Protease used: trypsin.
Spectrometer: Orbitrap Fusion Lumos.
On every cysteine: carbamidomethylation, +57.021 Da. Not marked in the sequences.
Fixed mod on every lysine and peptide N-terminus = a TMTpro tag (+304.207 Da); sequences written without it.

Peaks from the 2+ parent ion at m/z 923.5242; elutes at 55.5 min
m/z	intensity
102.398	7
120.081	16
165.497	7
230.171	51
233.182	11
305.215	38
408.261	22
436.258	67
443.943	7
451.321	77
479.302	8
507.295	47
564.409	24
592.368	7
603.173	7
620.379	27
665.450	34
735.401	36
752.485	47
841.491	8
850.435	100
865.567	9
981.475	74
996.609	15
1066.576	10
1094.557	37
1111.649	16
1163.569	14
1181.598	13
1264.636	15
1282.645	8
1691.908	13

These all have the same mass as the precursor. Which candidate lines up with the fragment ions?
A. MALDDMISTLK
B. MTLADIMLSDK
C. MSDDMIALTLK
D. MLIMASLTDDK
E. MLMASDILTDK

A (MALDDMISTLK). Matched b and y ions per candidate: 16 for A, 2 for B, 6 for C, 2 for D and 3 for E.

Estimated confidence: confident, 99%
Assigned peaks:
y1 +K 451.321
y2 +L 564.409
y3 +T 665.450
y4 +S 752.485
y5 +I 865.567
y6 +M 996.609
y7 +D 1111.649
b1 +M 436.258
b2 +A 507.295
b3 +L 620.379
b4 +D 735.401
b5 +D 850.435
b6 +M 981.475
b7 +I 1094.557
b8 +S 1181.598
b9 +T 1282.645
b8-H2O 1163.569
b9-H2O 1264.636
a1 408.261
a2 479.302
cleaved tag 305.215